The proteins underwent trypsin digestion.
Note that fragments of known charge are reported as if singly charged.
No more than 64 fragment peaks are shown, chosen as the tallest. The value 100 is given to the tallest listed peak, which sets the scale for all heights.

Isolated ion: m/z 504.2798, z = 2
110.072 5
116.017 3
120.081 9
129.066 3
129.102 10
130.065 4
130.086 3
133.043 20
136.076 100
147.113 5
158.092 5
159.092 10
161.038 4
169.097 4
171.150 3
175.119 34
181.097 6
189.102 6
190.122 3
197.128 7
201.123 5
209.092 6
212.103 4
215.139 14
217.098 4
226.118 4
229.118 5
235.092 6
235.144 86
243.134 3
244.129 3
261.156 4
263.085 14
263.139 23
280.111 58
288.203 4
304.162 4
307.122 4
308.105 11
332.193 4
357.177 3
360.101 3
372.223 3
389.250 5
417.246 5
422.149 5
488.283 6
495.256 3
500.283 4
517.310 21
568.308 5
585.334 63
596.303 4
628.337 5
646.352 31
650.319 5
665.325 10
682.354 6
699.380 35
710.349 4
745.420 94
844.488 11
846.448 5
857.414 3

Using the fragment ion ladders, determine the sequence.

From precursor m/z 504.2798 and charge 2+, the neutral mass comes to 1006.545 Da.

Start at 19.018 (water plus a proton) and follow the y series from the C-terminus:
y1 175.119: +156.101 = R
y2 288.203: +113.084 = L/I
y3 389.250: +101.047 = T
y4 517.310: +128.060 = Q
y5 646.352: +129.042 = E
y6 745.420: +99.068 = V
y7 844.488: +99.068 = V
Beyond the last y ion, up to the whole peptide (MH+): 163.06 = Y

So the match is YVVEQTLR, and its mass works out to 1006.545 Da. These steps cannot tell L from I.

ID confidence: 0.99
Fragment annotation: 175.119 = y1 | 288.203 = y2 | 389.250 = y3 | 517.310 = y4 | 646.352 = y5 | 745.420 = y6 | 844.488 = y7 | 263.139 = b2 | 158.092 = y1-NH3 | 372.223 = y3-NH3 | 500.283 = y4-NH3 | 628.337 = y5-H2O | 235.144 = a2 | 197.128 = TL-H2O internal | 201.123 = VE-CO internal | 215.139 = TL internal | 229.118 = VE internal | 357.177 = VEQ internal | 136.076 = imm. Y